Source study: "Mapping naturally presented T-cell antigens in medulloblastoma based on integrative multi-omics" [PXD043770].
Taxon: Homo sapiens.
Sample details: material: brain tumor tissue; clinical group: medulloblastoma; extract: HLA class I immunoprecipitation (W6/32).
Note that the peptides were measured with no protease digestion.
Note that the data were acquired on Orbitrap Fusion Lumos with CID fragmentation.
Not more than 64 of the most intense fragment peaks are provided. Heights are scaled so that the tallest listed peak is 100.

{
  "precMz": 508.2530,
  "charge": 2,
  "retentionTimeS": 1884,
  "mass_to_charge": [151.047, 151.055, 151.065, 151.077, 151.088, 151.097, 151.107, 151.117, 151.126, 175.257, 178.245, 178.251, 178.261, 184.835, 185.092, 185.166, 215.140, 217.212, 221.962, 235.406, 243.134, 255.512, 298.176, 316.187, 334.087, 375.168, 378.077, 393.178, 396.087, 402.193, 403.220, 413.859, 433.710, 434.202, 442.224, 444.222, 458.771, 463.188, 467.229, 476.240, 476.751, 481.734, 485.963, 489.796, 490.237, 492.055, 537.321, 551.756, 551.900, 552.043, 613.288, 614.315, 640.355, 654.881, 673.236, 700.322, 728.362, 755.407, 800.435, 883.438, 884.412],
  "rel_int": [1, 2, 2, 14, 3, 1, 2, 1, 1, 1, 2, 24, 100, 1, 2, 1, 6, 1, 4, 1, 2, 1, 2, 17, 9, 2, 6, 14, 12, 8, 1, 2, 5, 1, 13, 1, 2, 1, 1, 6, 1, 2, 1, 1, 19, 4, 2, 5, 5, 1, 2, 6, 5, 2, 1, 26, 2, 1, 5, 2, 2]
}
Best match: RMNPNSPSI, confident, 99%
Molecular formula: C41H70N14O14S
Theoretical neutral mass: 1014.4917 Da
Error: -0.2 ppm
Bond coverage: 5 of 8
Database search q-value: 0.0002
Precursor neutral mass: 1014.491 Da
Explained peaks:
y3 +PSI	316.187
y4 +S	403.220
y6 +PN	614.315
y7 +N	728.362
b3 +RMN	402.193
b5 +PN	613.288
b6 +S	700.322
b8 +PS	884.412
y3-H2O	298.176